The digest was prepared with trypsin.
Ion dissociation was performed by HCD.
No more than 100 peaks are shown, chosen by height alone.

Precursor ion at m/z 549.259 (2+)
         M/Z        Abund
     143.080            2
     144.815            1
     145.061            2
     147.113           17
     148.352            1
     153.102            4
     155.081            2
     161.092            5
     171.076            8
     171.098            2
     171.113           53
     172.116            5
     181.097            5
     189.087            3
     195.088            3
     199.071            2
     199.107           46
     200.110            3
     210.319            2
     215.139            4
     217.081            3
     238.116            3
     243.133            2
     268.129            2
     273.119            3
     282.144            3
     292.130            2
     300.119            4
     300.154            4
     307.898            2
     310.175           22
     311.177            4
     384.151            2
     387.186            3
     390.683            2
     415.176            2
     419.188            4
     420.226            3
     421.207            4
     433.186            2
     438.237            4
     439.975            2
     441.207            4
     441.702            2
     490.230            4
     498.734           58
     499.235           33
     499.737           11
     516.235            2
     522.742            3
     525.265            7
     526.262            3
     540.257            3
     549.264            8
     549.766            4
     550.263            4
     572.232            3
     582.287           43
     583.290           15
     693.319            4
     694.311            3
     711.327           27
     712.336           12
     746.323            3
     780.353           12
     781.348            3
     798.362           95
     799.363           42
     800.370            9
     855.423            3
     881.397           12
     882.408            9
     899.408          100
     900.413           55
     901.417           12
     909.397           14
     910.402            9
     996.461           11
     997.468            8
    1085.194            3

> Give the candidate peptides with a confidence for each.
TPTSEGSQYK [0.99]

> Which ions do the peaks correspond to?
145.061: GS internal, 147.113: y1, 161.092: TS-CO internal, 171.076: TS-H2O internal, 171.113: a2, 172.116: a2+i, 181.097: b2-H2O, 189.087: TS internal, 199.071: SE-H2O internal, 199.107: b2, 200.110: b2+i, 217.081: SE internal, 273.119: GSQ internal, 282.144: b3-H2O, 292.130: QY internal, 300.154: b3, 310.175: y2, 311.177: y2+i, 387.186: b4, 390.683: y7-H2O(2+), 420.226: y3-H2O, 421.207: y3-NH3, 438.237: y3, 441.207: y8-H2O(2+), 498.734: y9(2+), 499.235: y9(2+)+i, 499.737: y9(2+)+2i, 525.265: y4, 540.257: precursor-H2O(2+), 582.287: y5, 583.290: y5+i, 693.319: y6-H2O, 711.327: y6, 712.336: y6+i, 780.353: y7-H2O, 798.362: y7, 799.363: y7+i, 800.370: y7+2i, 881.397: y8-H2O, 899.408: y8, 900.413: y8+i, 901.417: y8+2i, 996.461: y9, 997.468: y9+i

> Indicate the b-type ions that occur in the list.
b2, b3 and b4.

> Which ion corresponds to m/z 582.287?
The peak at m/z 582.287 is assigned to y5, which represents the last 5 residues (GSQYK), charge 1+.

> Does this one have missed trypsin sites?
Zero missed sites.